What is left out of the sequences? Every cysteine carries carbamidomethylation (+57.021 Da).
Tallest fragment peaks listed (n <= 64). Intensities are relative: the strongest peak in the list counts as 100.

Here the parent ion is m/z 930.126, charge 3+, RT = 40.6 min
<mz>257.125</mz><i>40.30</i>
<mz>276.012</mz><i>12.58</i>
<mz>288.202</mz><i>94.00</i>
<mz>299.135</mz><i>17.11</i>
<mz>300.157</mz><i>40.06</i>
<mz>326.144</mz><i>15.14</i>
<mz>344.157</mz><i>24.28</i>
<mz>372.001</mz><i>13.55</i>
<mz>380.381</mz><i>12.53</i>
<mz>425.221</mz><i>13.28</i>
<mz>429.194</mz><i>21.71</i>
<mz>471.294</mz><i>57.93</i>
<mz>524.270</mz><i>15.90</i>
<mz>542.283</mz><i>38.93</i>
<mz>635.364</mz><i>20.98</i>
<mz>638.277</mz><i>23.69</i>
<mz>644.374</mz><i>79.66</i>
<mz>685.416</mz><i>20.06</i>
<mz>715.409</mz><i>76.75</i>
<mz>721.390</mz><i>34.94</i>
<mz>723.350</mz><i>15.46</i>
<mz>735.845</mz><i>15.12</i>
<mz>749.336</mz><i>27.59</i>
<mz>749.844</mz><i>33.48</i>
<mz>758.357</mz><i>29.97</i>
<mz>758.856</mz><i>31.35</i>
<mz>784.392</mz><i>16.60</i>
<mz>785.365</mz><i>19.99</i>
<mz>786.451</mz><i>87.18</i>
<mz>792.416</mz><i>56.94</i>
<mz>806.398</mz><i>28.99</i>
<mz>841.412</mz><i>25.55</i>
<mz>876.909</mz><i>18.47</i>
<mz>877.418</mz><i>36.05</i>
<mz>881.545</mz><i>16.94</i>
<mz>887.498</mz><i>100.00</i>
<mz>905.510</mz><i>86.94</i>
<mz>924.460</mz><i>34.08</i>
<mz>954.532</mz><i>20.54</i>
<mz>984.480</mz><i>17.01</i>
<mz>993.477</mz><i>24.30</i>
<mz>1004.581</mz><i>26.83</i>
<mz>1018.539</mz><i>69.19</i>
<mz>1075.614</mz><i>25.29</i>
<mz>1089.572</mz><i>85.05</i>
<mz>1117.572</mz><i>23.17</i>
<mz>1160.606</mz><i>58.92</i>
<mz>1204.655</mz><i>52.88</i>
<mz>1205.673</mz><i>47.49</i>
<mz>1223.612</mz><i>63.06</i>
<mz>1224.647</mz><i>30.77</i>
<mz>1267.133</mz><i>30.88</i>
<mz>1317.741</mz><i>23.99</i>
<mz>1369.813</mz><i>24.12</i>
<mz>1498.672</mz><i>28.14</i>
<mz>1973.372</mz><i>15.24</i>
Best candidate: QGASPDVFVGHSFGEIAAMTAAGALDLR
Assignment confidence: fairly confident
Modified residues: none
Formula: C122H190N34O39S
Calculated mass: 2787.3650 Da
Share of listed intensity explained: 54%
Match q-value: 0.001
Species: Myxococcus xanthus
Interpreted peaks:
- 257.125: b(3)
- 288.202: y(2)
- 300.157: internal GEI
- 326.144: b(4)-H2O
- 344.157: b(4)
- 638.277: b(7)-NH3
- 644.374: y(6)
- 715.409: y(7)
- 721.390: y(15)-H2O²⁺
- 749.336: b(15)-H2O²⁺
- 749.844: b(15)-NH3²⁺
- 758.357: b(15)²⁺
- 758.856: b(15)²⁺ isotope
- 786.451: y(8)
- 841.412: b(17)-H2O²⁺
- 876.909: b(18)-H2O²⁺
- 877.418: b(18)-NH3²⁺
- 887.498: y(9)
- 924.460: parent-NH3³⁺
- 1018.539: y(10)
- 1089.572: y(11)
- 1160.606: y(12)
- 1498.672: b(15)-NH3
Apparently also in the isolation window: IELGEIEAVLASYPGVAK, 2+, precursor 930.01. Ions: y(5) 471.294, b(5) 542.283, y(9) 905.510, y(10) 1004.581, y(11) 1075.614, y(12) 1204.655, y(13) 1317.741

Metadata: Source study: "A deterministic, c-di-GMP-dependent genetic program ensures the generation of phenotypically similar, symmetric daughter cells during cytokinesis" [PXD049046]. The specimen is from Myxococcus xanthus. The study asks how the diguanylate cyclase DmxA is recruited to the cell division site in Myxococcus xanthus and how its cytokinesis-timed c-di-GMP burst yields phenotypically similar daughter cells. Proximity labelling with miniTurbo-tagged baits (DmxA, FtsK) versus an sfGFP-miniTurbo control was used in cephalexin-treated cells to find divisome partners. The sample: material: cells; treatment: biotin 100 µM and cephalexin 35 µg/ml; time: 4 h; medium: 1% CTT liquid medium; extract: streptavidin enrichment of biotinylated proteins, on-bead tryptic digest. Enzyme: trypsin. Run on Orbitrap Exploris 480, fragmented with HCD.